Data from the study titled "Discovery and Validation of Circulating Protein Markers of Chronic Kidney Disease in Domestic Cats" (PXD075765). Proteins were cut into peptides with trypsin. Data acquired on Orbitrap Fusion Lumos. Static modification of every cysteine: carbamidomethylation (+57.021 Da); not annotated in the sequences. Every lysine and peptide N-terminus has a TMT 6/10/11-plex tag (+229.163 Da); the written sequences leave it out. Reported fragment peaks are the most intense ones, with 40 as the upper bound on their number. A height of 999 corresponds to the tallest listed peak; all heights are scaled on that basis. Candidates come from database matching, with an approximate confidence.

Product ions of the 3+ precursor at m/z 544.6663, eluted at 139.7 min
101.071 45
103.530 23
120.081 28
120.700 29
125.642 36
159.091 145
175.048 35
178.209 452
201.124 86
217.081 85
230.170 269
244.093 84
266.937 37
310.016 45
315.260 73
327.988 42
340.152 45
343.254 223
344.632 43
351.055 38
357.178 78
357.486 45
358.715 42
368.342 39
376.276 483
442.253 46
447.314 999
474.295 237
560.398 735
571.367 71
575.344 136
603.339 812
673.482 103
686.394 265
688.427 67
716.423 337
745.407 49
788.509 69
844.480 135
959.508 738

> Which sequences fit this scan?
#1 IMELQDILAK (prob. 0.99)

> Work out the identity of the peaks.
101.071 = imm. Q, 230.170 = whole tag, 244.093 = int QD, 315.260 = a1, 343.254 = b1, 357.178 = int LQD, 376.276 = y1, 447.314 = y2, 474.295 = b2, 560.398 = y3, 575.344 = a3, 603.339 = b3, 673.482 = y4, 688.427 = a4, 716.423 = b4, 788.509 = y5, 844.480 = b5, 959.508 = b6

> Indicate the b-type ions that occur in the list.
b1, b2, b3, b4, b5 and b6.

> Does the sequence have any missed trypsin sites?
No missed cleavages.